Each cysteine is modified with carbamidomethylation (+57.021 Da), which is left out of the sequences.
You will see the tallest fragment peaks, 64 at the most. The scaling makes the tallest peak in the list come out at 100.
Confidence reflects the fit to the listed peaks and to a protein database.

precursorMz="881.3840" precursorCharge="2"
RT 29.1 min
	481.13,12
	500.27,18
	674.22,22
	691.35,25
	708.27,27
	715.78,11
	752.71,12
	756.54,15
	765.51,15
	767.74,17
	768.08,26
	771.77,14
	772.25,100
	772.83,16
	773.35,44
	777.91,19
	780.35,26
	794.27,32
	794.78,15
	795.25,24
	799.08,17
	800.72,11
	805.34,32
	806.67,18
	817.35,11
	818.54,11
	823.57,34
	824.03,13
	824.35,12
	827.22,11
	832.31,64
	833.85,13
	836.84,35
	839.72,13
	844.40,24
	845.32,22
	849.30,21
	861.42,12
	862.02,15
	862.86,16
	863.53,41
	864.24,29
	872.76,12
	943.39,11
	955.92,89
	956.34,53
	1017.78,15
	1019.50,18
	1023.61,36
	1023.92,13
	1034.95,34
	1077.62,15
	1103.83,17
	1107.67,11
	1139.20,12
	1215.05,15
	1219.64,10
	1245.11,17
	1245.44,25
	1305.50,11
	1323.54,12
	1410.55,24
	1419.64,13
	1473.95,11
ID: NLDSSPETSSSMSSVPH [90%]
Mods: none; Chemical formula: C70H112N20O31S; Calculated mass: 1760.7523 Da; Mass error: +0.6 ppm; Share of listed intensity explained: 12%; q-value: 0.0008; Protein: DmX-like protein 2 (Dmxl2, Q8BPN8); Position in protein: 942-958; Measured neutral mass: 1760.753 Da; Stretches of unproven order: N1-L2, P6-E7, S9-S13, V15-H17
Annotation:
	481.13,12 ?
	500.27,18 b5-NH3
	674.22,22 ?
	691.35,25 ?
	708.27,27 ?
	715.78,11 ?
	752.71,12 ?
	756.54,15 ?
	765.51,15 ?
	767.74,17 ?
	768.08,26 y15++
	771.77,14 ?
	772.25,100 ?
	772.83,16 ?
	773.35,44 ?
	777.91,19 ?
	780.35,26 ?
	794.27,32 ?
	794.78,15 ?
	795.25,24 ?
	799.08,17 ?
	800.72,11 ?
	805.34,32 ?
	806.67,18 ?
	817.35,11 ?
	818.54,11 ?
	823.57,34 ?
	824.03,13 ?
	824.35,12 ?
	827.22,11 ?
	832.31,64 ?
	833.85,13 ?
	836.84,35 ?
	839.72,13 ?
	844.40,24 b8
	845.32,22 ?
	849.30,21 ?
	861.42,12 ?
	862.02,15 ?
	862.86,16 ?
	863.53,41 ?
	864.24,29 ?
	872.76,12 ?
	943.39,11 ?
	955.92,89 ?
	956.34,53 ?
	1017.78,15 ?
	1019.50,18 y10
	1023.61,36 ?
	1023.92,13 ?
	1034.95,34 ?
	1077.62,15 ?
	1103.83,17 ?
	1107.67,11 ?
	1139.20,12 ?
	1215.05,15 ?
	1219.64,10 ?
	1245.11,17 ?
	1245.44,25 y12
	1305.50,11 b13-H2O
	1323.54,12 b13
	1410.55,24 b14
	1419.64,13 y14
	1473.95,11 ?

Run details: Organism of origin: Mus musculus. Recorded for this sample: material: retina. The protease here was trypsin. MS instrument: Orbitrap Eclipse | fragmentation: CID. The fragment scans are low resolution (about ±0.5 m/z).